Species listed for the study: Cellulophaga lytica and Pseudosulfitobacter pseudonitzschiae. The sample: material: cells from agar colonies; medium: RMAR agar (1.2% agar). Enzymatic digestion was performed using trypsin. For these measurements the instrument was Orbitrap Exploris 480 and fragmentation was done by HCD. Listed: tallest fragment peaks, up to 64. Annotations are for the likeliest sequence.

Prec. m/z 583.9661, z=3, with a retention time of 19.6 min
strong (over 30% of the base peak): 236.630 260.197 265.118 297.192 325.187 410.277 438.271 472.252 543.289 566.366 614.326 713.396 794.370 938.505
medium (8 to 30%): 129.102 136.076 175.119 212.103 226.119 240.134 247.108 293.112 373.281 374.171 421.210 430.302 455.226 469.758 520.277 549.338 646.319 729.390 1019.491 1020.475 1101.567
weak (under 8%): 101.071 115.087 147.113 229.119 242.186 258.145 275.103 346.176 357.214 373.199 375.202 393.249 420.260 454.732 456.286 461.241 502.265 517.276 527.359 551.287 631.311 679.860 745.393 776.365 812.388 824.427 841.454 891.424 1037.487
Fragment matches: y1 at 175.119; y3 at 375.202; y4 at 472.252; y4^2 at 236.630; y5 at 543.289; y6 at 614.326; y7 at 713.396; y8 at 841.454; y9 at 938.505; y9^2 at 469.758; y10 at 1101.567; y10^2 at 551.287; y12^2 at 679.860; y13^2 at 729.390; b2 at 293.112; b6 at 812.388; b7^2 at 455.226; b8 at 1037.487; y8-NH3 at 824.427; y9-NH3^2 at 461.241; b2-H2O at 275.103; b3-H2O at 374.171; b5-H2O at 631.311; b6-H2O at 794.370; b7-H2O at 891.424; b8-H2O at 1019.491; b8-NH3 at 1020.475; a2 at 265.118; int PQ at 226.119; int VE at 229.119; int AAP at 240.134; int EK at 258.145; int PQV at 325.187; int VEK at 357.214; int EKY at 421.210; int KYPQ at 517.276; int YVEK at 520.277; Imm-Q at 101.071; Imm-Y at 136.076
Ranking:
1. EYVEKYPQVAAPAER, 0.99
Chemical formula: C79H120N20O25
Backbone bonds with an ion: 11 of 14
Source protein: Aminoglycoside phosphotransferase (Celly_1374, F0RHT7)
Taxon: Cellulophaga lytica
Residues whose order the peaks leave open: E1-Y2, E4-K5, A13-E14